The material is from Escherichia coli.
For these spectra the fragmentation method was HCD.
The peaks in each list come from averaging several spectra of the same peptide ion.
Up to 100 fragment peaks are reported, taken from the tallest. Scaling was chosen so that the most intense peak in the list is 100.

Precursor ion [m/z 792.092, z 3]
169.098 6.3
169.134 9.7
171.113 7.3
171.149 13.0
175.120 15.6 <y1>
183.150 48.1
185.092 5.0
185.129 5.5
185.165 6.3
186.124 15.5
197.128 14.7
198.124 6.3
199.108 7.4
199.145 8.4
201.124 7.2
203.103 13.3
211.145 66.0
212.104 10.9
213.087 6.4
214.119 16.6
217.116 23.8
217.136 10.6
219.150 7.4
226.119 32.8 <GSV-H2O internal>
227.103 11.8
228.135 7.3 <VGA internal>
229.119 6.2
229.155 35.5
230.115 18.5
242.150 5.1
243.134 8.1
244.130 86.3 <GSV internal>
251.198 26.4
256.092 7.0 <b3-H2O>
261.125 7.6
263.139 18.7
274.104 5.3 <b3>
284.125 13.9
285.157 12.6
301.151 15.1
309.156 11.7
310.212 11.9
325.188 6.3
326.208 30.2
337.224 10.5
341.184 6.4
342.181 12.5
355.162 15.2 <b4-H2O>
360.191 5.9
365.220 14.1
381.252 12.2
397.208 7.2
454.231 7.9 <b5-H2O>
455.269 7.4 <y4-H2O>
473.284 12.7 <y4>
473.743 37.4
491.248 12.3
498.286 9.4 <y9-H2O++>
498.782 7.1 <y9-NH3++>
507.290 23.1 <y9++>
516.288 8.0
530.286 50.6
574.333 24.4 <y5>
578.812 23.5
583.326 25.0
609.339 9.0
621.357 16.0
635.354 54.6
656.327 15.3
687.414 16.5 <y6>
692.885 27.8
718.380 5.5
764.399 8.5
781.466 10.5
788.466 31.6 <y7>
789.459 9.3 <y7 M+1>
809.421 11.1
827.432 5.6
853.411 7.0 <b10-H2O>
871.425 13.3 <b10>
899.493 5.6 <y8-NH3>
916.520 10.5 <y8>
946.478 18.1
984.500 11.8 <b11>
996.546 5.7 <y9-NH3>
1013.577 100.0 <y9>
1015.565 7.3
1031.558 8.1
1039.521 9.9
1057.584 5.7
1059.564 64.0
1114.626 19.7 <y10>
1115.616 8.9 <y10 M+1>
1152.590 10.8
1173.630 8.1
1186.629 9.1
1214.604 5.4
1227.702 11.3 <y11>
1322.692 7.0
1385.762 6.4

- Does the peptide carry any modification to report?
  No, none to report.

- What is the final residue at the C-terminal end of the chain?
  That is arginine (R).

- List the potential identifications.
  EGSVVGAAEALYLTPQTITGQIR [secure]

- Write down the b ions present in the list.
  b3, b10 and b11.

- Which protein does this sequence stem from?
  Transcriptional activator protein NhaR (nhaR, P0A9G2), residues 20 to 42.

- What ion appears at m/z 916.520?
  What appears at m/z 916.520 is y8, namely the last 8 residues (QTITGQIR), charge 1+.

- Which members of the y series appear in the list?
  y1, y4, y5, y6, y7, y8, y9, y10 and y11.